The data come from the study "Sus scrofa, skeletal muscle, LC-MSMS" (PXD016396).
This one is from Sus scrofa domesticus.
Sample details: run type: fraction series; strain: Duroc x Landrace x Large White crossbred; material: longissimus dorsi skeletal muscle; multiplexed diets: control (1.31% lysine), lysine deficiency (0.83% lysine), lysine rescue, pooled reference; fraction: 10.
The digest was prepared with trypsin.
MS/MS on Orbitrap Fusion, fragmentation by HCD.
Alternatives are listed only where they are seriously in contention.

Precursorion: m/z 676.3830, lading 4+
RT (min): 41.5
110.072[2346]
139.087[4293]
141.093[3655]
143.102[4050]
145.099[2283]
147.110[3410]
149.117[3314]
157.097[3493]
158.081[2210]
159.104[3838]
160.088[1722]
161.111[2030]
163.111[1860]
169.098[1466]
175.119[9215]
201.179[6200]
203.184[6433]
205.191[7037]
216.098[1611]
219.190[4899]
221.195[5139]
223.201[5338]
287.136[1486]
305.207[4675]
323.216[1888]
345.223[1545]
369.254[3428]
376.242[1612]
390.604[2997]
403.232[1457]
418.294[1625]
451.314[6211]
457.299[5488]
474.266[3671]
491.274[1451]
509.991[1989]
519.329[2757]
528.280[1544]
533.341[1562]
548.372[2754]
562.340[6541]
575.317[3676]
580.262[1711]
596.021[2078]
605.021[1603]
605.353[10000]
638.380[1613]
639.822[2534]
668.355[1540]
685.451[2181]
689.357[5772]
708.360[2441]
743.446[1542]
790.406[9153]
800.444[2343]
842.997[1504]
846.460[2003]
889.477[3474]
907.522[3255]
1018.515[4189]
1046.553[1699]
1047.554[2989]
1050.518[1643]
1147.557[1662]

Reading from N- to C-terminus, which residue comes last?
Arginine (R)

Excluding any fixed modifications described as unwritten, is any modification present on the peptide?
Modified: yes (an iTRAQ 8-plex tag on the N-terminus, an iTRAQ 8-plex tag on K1 and an iTRAQ 8-plex tag on K2).

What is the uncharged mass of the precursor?
Subtract 1.00728 from the m/z and multiply the result by 4: 2701.503 Da.

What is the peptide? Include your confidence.
(+304.21)-K(+304.21)K(+304.21)AEWEEVTNTAVER (0.99)

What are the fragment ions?
175.12,y1
287.14,y2-NH3
369.25,b1++
390.60,b2+++
403.23,y3
457.30,b4+++
474.27,y4
519.33,b5+++
562.34,b6+++
575.32,y5
605.35,b7+++
638.38,b8+++
685.45,b4++
689.36,y6
790.41,y7
843.00,b6++
889.48,y8
907.52,b7++
1018.52,y9
1147.56,y10

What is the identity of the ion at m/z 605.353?
Peak at m/z 605.353, assigned b7+++: the first 7 residues (KKAEWEE), charge 3+.